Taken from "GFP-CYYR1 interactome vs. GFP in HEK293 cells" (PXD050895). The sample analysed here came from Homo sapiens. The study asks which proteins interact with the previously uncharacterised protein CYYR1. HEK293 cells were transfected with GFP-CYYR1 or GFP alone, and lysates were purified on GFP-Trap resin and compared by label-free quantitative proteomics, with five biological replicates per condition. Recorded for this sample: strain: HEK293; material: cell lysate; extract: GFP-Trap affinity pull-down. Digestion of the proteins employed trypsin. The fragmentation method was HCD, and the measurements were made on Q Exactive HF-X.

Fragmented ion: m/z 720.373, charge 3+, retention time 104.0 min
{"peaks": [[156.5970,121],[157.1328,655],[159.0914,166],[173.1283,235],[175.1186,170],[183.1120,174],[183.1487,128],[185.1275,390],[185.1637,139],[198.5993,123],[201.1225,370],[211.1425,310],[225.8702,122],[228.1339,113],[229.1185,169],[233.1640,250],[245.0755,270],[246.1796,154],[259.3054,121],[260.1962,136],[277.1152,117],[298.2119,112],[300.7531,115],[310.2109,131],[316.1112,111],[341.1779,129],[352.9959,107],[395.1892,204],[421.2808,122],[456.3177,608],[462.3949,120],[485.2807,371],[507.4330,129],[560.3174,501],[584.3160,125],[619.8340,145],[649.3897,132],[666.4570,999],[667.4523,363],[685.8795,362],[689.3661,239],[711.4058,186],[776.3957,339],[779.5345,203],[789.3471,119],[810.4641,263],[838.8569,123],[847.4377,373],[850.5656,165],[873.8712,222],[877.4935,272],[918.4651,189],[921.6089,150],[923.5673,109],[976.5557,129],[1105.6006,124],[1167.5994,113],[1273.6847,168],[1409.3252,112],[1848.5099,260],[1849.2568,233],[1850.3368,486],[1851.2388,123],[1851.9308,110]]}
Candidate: ALLSSSDDPPAEVDIFELLK (prob. 0.90)
PTMs: none
Calculated monoisotopic mass: 2158.1045 Da
From protein: TBC1 domain family member 9B (TBC1D9B, Q66K14)
Residues: 749-768
Species: Homo sapiens
Stretches of unproven order: A1-L2, S4-D8, P10-A11, D14-I15, F16-L18, L19-K20
Interpreted peaks:
m/z 260.1962: y2
m/z 649.3897: y5
m/z 877.4935: y7
m/z 976.5557: y8
m/z 1105.6006: y9
m/z 1273.6847: y11
m/z 685.8795: y12++
m/z 185.1275: b2
m/z 298.2119: b3
m/z 789.3471: b8
m/z 157.1328: a2